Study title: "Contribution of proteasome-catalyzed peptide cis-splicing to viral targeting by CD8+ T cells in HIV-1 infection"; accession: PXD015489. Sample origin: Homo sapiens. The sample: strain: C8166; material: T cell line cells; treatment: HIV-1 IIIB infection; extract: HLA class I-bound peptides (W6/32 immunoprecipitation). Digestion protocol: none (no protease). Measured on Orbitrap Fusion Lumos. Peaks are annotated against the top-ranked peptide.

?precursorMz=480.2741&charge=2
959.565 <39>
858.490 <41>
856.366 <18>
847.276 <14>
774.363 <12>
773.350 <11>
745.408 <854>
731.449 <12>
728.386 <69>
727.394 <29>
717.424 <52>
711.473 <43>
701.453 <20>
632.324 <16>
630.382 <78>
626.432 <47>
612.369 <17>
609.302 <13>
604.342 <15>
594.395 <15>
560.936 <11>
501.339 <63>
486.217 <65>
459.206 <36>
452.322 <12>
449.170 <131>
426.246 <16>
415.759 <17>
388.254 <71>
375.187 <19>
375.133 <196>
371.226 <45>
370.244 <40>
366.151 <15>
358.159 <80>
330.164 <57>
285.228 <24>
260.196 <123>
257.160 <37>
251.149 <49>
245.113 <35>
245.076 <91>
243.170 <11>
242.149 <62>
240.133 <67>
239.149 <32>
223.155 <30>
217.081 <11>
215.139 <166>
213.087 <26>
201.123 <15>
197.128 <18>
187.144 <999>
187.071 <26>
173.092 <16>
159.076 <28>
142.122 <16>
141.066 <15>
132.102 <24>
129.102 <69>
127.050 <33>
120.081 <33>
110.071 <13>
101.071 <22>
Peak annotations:
132.102: y1 +L
260.196: y2 +K
388.254: y3 +Q
501.339: y4 +I
630.382: y5 +E
745.408: y6 +D
858.490: y7 +I
215.139: b2 +TI
330.164: b3 +D
459.206: b4 +E
243.170: y2-NH3
370.244: y3-H2O
371.226: y3-NH3
612.369: y5-H2O
727.394: y6-H2O
728.386: y6-NH3
197.128: b2-H2O
187.144: a2
217.081: internal-DE-CO
242.149: internal-IQ
245.076: internal-DE
257.160: internal-QK
358.159: internal-IDE
486.217: internal-DEIQ
101.071: Imm-Q
Proposed peptide: TIDEIQKL, near certain
Elemental formula: C42H74N10O15 | Monoisotopic mass: 958.5335 Da | Error: +0.1 ppm | Organism: Homo sapiens | Neutral mass: 958.534 Da